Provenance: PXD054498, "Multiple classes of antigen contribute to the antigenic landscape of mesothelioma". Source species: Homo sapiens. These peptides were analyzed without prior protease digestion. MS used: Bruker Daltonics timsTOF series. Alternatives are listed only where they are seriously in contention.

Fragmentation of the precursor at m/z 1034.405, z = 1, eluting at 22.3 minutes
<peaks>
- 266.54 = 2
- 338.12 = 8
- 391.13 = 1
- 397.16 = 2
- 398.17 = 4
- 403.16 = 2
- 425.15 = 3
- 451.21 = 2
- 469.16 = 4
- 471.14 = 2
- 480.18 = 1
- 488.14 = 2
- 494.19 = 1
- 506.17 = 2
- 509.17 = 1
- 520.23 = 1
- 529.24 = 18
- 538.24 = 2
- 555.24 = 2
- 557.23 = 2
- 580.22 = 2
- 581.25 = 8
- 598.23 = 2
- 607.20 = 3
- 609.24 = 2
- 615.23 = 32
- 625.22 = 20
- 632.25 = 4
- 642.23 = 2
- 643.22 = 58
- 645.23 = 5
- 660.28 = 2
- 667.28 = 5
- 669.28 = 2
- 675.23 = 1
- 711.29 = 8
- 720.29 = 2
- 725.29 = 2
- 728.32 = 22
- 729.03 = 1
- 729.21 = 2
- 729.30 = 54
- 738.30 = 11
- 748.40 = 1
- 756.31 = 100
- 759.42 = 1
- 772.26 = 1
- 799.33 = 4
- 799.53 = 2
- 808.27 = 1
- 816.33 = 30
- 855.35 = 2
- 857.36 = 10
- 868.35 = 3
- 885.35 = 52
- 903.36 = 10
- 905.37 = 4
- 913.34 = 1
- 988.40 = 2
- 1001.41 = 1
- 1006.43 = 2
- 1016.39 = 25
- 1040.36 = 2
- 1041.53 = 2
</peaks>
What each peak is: b7 (756.31); b6 (643.22); y6 (729.30); b8 (885.35); a6 (615.23); y7 (816.33); prec-H2O (1016.39); a7 (728.32); b6-H2O (625.22); y4 (529.24); b7-H2O (738.30); y8 (903.36); a8 (857.36); y6-H2O (711.29); int. PCH (338.12); y5 (632.25); int. SPCH (425.15); b5 (506.17); b4 (403.16); int. PCHI (451.21)
Peptide call: MSSPCHIEM [very strong, 99%]
PTMs: none | Bonds covered: 8 of 8 | Protein match: Large ribosomal subunit protein uL22 (RPL17, P18621) | Organism: Homo sapiens | Neutral mass: 1033.398 Da | Residues the ladder does not order: none